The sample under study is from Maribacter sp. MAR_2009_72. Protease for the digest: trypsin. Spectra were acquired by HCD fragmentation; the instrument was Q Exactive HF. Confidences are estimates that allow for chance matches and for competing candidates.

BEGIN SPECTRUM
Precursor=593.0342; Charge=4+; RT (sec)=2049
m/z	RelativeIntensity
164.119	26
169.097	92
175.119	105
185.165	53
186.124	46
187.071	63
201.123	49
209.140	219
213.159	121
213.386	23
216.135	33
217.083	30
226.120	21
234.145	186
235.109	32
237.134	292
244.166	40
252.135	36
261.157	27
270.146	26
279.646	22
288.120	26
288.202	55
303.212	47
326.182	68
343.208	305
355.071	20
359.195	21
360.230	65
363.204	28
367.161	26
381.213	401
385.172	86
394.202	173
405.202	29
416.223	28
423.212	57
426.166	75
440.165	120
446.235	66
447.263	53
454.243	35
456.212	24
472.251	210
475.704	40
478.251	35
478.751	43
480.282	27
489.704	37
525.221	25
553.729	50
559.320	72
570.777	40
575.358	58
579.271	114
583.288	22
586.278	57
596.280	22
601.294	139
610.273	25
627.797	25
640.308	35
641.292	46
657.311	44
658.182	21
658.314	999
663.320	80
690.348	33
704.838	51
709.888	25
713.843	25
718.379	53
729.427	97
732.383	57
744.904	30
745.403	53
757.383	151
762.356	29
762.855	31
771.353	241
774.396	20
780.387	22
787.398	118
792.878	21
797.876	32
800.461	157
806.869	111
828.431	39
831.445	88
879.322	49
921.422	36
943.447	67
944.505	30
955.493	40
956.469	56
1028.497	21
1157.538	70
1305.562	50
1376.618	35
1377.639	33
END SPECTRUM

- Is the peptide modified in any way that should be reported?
  Nope.

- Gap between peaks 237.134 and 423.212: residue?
  Taking the difference yields 186.078, in agreement with tryptophan (W), residue mass 186.079.

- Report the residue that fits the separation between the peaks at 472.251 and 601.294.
  Gap: 129.043 | Match: glutamate (E) | Residue mass: 129.043

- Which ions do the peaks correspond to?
  175.119 (y1) | 343.208 (y3) | 472.251 (y4) | 601.294 (y5) | 658.314 (y6) | 757.383 (y7) | 828.431 (y8) | 943.447 (y9) | 237.134 (b2) | 423.212 (b3) | 586.278 (b4) | 657.311 (b5) | 771.353 (b6) | 1028.497 (b8) | 1157.538 (b9) | 579.271 (b9(2+)) | 627.797 (b10(2+)) | 663.320 (b11(2+)) | 713.843 (b12(2+)) | 806.869 (b14(2+)) | 326.182 (y3-17) | 454.243 (y4-18) | 583.288 (y5-18) | 640.308 (y6-18) | 641.292 (y6-17) | 405.202 (b3-18) | 704.838 (b12-18(2+)) | 762.356 (b13-18(2+)) | 797.876 (b14-18(2+)) | 209.140 (a2) | 169.097 (int PA) | 187.071 (int DA) | 217.083 (int TD) | 235.109 (int YA) | 252.135 (int PAT-18) | 270.146 (int PAT) | 288.120 (int ATD) | 385.172 (int PATD) | 456.212 (int PATDA) | 762.855 (b13-18(2+) iso1)

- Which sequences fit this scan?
  HVWYANKEEPATDAVGEEPAR - 0.99